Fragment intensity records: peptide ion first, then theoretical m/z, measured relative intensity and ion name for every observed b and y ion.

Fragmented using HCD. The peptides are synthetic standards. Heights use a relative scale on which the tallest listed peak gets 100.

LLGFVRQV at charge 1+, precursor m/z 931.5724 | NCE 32
227.1754		23 (b2)
246.1448		16 (y2)
284.1969		42 (b3)
402.2459		14 (y3)
431.2653		37 (b4)
501.3144		10 (y4)
530.3337		15 (b5)
648.3828		6 (y5)
686.4348		100 (b6)
705.4042		11 (y6)
814.4934		21 (b7)
818.4883		3 (y7)

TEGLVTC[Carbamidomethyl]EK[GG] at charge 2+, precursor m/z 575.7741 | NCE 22
231.0975		71 (b2)
261.1557		27 (y1)
288.1190		26 (b3)
375.6762		2 (y5(2+))
390.1983		15 (y2)
401.2031		28 (b4)
460.7289		5 (y7(2+))
500.2715		23 (b5)
525.2502		7 (y8(2+))
550.2289		22 (y3)
601.3192		5 (b6)
651.2767		72 (y4)
750.3451		62 (y5)
863.4291		10 (y6)
920.4506		100 (y7)
1049.4932		5 (y8)

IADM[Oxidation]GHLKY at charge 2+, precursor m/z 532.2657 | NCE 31
182.0812		88 (y1)
185.1284		94 (b2)
300.1554		31 (b3)
309.1739		2 (y5(2+))
310.1761		63 (y2)
321.1392		2 (b6(2+))
382.6916		17 (y6(2+))
423.2602		17 (y3)
440.2051		42 (y7(2+))
441.7287		26 (b8(2+))
447.1908		6 (b4)
475.7237		72 (y8(2+))
504.2122		2 (b5)
560.3191		12 (y4)
617.3406		25 (y5)
641.2712		60 (b6)
754.3552		21 (b7)
764.3760		33 (y6)
879.4029		91 (y7)
882.4502		8 (b8)
950.4400		100 (y8)